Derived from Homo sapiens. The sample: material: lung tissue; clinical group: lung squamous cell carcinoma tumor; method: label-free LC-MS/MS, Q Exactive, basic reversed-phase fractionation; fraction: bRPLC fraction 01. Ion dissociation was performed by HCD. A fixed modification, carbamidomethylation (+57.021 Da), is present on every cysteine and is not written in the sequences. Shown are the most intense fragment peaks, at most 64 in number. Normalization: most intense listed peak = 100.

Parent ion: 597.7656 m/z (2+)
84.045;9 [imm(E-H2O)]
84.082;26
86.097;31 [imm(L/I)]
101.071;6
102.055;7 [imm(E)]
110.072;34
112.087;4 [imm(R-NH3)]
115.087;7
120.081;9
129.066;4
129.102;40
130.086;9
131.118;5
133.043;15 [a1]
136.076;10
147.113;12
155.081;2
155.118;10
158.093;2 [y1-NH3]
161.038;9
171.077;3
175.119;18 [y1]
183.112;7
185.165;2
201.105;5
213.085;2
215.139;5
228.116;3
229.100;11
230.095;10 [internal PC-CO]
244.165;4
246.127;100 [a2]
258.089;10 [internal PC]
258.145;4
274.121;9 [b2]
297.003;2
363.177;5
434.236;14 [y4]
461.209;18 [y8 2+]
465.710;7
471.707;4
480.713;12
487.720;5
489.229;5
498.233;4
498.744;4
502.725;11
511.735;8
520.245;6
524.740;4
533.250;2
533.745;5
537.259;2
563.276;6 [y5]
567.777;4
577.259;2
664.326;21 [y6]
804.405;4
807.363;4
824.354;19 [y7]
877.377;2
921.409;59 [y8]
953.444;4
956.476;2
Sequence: CLPCTEGTTR (confidence 0.99)
Modified residues: only the fixed ones; Formula: C46H79N15O18S2; Mass error: -0.2 ppm; Explained intensity: 51%; Cleavages seen: 6 of 9; Protein: Complement factor B (CFB, P00751); Precursor neutral mass: 1193.517 Da; Order not shown by the fragments: C1-L2, G7-T9